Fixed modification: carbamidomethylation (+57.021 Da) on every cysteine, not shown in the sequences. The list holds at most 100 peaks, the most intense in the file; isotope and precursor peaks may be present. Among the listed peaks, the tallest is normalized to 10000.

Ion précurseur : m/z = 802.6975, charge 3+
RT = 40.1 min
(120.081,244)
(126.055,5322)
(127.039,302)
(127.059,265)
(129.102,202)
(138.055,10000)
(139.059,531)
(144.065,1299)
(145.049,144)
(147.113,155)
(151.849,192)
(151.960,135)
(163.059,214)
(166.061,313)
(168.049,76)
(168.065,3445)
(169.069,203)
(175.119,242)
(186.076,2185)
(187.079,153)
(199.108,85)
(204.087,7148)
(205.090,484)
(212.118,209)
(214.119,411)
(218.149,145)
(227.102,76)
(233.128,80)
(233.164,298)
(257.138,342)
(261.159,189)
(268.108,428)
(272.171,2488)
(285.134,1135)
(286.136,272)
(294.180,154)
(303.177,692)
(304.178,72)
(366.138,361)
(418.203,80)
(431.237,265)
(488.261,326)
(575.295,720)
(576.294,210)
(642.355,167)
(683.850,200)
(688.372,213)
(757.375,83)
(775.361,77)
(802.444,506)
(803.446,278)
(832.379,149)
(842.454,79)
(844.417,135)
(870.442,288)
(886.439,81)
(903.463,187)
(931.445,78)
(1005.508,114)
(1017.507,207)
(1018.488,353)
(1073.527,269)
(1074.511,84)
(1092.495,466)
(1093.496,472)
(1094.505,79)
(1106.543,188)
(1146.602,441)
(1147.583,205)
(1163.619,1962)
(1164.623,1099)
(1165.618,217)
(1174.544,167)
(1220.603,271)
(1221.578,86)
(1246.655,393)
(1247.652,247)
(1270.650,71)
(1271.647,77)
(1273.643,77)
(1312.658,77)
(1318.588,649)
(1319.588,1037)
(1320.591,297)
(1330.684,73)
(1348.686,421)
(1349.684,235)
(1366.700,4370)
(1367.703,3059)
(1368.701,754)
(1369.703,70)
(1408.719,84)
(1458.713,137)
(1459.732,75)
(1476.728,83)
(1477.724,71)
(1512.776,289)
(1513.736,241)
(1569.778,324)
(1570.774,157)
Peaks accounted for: 138.055 oxonium HexNAc fragment, 204.087 oxonium HexNAc, 1366.700 Y1, 168.065 oxonium HexNAc-2H2O, 1367.703 Y1 iso1, 186.076 oxonium HexNAc-H2O, 1163.619 Y0, 144.065 oxonium HexNAc fragment, 285.134 HF internal, 1164.623 Y0 iso1, 1368.701 Y1 iso2, 575.295 y5, 139.059 oxonium HexNAc fragment iso1, 205.090 oxonium HexNAc iso1, 366.138 oxonium HexHexNAc, 257.138 HF-CO internal, 488.261 y4, 1569.778 Y2, 233.164 a2, 870.442 b8, 286.136 HF internal iso1, 431.237 y3, 120.081 F immonium, 1165.618 Y0 iso2, 688.372 y6, 576.294 y5 iso1, 1017.507 b9, 169.069 oxonium HexNAc-2H2O iso1, 129.102 y1-H2O, 683.850 Y1 2+, 261.159 b2, 903.463 y8, 1570.774 Y2 iso1, 147.113 y1, 294.180 y2, 187.079 oxonium HexNAc-H2O iso1, 842.454 a8, 1369.703 Y1 iso3
First choice: IFTN(HexNAc3Hex3Fuc1)ISGHFK with an M+1 precursor
ID confidence: 0.90
Other possibilities: n/a
Mods: an N-glycan of composition HexNAc3Hex3Fuc1 on N4; Formula: C103H161N17O48; Monoisotopic mass: 2404.0680 Da; Explained intensity: 67%; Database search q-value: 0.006; Neutral mass: 2405.071 Da (M+1 peak); Stretches of unproven order: I1-F2, T3-N4

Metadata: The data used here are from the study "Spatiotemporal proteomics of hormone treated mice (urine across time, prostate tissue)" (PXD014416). Taxon: Mus musculus. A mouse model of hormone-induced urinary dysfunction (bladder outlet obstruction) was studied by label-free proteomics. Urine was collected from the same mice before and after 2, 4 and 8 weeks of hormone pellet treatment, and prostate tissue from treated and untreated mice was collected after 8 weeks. Recorded for this sample: material: prostate; treatment: untreated; time: 8 weeks. The peptides result from digestion with trypsin. Instrument: Q Exactive; fragmentation: HCD.